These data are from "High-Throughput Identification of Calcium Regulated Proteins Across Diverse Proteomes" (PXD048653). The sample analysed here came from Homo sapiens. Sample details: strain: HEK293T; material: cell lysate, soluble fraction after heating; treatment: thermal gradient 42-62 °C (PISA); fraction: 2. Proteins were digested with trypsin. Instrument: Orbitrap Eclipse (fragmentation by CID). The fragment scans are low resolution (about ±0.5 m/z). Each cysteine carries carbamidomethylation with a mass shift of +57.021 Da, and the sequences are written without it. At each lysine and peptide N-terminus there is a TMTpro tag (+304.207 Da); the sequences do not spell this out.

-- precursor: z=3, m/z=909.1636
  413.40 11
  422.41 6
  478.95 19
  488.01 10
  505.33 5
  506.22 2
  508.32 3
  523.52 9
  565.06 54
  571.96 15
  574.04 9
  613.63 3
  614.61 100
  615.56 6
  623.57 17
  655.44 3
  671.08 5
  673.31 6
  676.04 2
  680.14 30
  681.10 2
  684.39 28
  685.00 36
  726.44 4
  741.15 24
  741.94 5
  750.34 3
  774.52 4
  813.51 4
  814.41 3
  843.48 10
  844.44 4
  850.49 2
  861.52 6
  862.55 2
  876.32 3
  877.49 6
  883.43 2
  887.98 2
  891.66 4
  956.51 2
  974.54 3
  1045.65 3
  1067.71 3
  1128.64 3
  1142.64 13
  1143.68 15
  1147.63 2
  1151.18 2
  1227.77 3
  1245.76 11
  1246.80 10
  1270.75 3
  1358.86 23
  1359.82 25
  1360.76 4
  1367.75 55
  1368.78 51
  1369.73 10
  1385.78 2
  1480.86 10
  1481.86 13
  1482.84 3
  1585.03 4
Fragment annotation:
- 508.32: y2 +GK
- 726.44: y4 +AM[Oxidation]
- 813.51: y5 +S
- 1142.64: y8 +PMT
- 571.96: y8++
- 1270.75: y9 +Q
- 1367.75: y10 +P
- 684.39: y10++
- 1480.86: y11 +L
- 741.15: y11++
- 505.33: b2 +EA
- 673.31: b4 +PA
- 774.52: b5 +T
- 861.52: b6 +S
- 974.54: b7 +I
- 488.01: b7++
- 574.04: b9++ +AT
- 1245.76: b10 +V
- 623.57: b10++
- 1358.86: b11 +L
- 680.14: b11++
- 843.48: b6-H2O
- 956.51: b7-H2O
- 1128.64: b9-H2O
- 1227.77: b10-H2O
- 614.61: b10-H2O++
- 671.08: b11-H2O++
- 523.52: y7++ or b8++
- 844.44: b6-H2O 13C
- 862.55: b6 13C
- 1246.80: b10 13C
- 1359.82: b11 13C
- 1368.78: y10 13C
Sequence: EAPATSIATVLPQPMTSAM[Oxidation]GK
Assignment confidence: 99%
PTMs: oxidation on M19
Elemental formula: C106[13C]14H203N25[15N]4O37S2
Theoretical neutral mass: 2724.4687 Da
Matched intensity: 68%
Bond coverage: 13 of 20
From protein: Protein NEDD1 (NEDD1, Q8NHV4)
Organism: Homo sapiens
Observed mass: 2724.469 Da